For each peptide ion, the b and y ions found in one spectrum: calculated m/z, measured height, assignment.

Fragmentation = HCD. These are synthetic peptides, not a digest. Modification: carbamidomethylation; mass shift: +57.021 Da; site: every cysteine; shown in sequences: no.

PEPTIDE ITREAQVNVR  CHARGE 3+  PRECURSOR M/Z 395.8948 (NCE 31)
175.119 33 y_1
186.124 5 b_3^2
215.139 2 b_2
274.187 7 y_2
350.193 1 b_6^2
388.230 32 y_3
486.273 16 y_8^2
487.299 30 y_4
500.283 4 b_4
536.797 100 y_9^2
571.320 10 b_5
615.357 5 y_5
686.394 2 y_6
699.378 16 b_6
815.437 3 y_7

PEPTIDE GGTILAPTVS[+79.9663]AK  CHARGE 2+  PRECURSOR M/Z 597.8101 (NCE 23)
147.113 6 y_1
216.098 17 b_3
329.182 33 b_4
385.148 4 y_3
442.266 25 b_5
490.265 5 y_9^2
513.303 24 b_6
569.299 63 y_11^2
585.264 3 y_5
682.317 100 y_6
753.354 79 y_7
866.438 90 y_8
979.522 8 y_9

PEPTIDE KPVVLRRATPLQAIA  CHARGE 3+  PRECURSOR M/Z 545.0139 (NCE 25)
203.139 14 y_2
274.176 1 y_3
616.404 2 b_11^2
680.433 14 b_12^2
704.443 2 y_13^2
715.951 100 b_13^2
752.970 16 y_14^2
772.493 14 b_14^2

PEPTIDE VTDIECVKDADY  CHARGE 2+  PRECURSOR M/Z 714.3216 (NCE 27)
182.081 56 y_1
201.123 83 b_2
297.108 36 y_2
316.150 90 b_3
429.234 16 b_4
558.277 10 b_5
611.267 79 y_5
614.264 8 y_10^2
623.785 14 b_11^2
710.336 29 y_6
718.308 12 b_6
817.376 5 b_7
870.366 75 y_7
999.409 100 y_8
1060.498 12 b_9
1112.493 28 y_9
1131.535 20 b_10
1227.520 73 y_10
1246.562 38 b_11
1328.568 25 y_11

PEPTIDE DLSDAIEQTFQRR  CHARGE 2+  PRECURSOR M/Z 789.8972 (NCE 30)
175.119 14 y_1
229.118 6 b_2
418.230 14 y_6^2
431.177 4 b_4
482.752 3 y_7^2
502.214 14 b_5
539.294 2 y_8^2
574.812 100 y_9^2
615.298 6 b_6
632.326 4 y_10^2
675.842 8 y_11^2
707.395 2 y_5
732.384 99 y_12^2
744.341 3 b_7
835.453 4 y_6
964.496 3 y_7
1404.675 7 b_12

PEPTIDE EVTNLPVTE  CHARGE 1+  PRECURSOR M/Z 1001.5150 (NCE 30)
229.118 10 b_2
249.108 36 y_2
330.166 8 b_3
444.209 28 b_4
445.229 100 y_4
557.293 30 b_5
558.313 8 y_5

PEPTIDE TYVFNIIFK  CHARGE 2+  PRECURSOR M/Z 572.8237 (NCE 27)
147.113 4 y_1
265.118 63 b_2
294.181 9 y_2
364.187 9 b_3
407.265 6 y_3
440.768 4 y_7^2
520.349 2 y_4
634.392 11 y_5
781.461 53 y_6
880.529 100 y_7
1043.592 3 y_8

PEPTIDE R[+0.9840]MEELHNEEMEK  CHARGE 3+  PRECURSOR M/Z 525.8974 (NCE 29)
147.113 10 y_1
276.155 4 y_2
289.133 1 b_2
407.196 5 y_3
458.695 16 y_7^2
515.237 23 y_8^2
536.238 4 y_4
579.758 19 y_9^2
585.248 1 b_9^2
644.280 100 y_10^2
665.281 6 y_5
709.800 50 y_11^2
779.324 20 y_6
916.383 9 y_7
1029.467 3 y_8
1158.510 1 y_9